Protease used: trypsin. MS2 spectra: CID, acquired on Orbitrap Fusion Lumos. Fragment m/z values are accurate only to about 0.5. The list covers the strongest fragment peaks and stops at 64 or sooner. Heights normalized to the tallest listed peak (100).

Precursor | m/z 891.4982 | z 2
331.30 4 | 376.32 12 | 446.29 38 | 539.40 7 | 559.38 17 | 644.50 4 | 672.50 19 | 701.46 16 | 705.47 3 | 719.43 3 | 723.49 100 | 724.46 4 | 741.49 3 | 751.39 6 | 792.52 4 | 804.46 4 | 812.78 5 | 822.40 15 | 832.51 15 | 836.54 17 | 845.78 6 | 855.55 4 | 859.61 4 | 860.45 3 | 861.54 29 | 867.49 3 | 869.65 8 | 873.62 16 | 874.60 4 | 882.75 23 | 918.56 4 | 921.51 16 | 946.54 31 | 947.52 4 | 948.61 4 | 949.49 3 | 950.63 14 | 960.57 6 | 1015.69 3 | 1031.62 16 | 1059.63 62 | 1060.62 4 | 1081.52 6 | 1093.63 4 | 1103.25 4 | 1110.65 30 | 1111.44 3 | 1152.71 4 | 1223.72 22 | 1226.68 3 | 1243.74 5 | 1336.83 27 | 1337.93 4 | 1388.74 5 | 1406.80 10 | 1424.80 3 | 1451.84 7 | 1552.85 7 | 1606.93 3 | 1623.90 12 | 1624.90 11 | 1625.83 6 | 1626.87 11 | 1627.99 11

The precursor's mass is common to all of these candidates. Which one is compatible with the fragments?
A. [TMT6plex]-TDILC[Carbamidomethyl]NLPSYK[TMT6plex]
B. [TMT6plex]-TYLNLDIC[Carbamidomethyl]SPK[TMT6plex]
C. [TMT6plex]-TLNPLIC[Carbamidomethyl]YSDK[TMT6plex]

A - [TMT6plex]-TDILC[Carbamidomethyl]NLPSYK[TMT6plex]. Matches (b and y ions) = 18 for A, 7 for B and 5 for C.

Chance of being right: 99%
Explained peaks: 331.30 (b1+); 376.32 (y1+); 446.29 (b2+); 539.40 (y2+); 559.38 (b3+); 644.50 (a4+); 672.50 (b4+); 705.47 (y4-H2O+); 723.49 (y4+); 724.46 (y4+ iso1); 804.46 (a5+); 832.51 (b5+); 836.54 (y5+); 882.75 (precursor-H2O++); 918.56 (a6+); 946.54 (b6+); 947.52 (b6+ iso1); 950.63 (y6+); 1031.62 (a7+); 1059.63 (b7+); 1060.62 (b7+ iso1); 1093.63 (y7-NH3+); 1110.65 (y7+); 1223.72 (y8+); 1226.68 (b9-NH3+); 1243.74 (b9+); 1336.83 (y9+); 1337.93 (y9+ iso1); 1388.74 (b10-H2O+); 1406.80 (b10+); 1451.84 (y10+)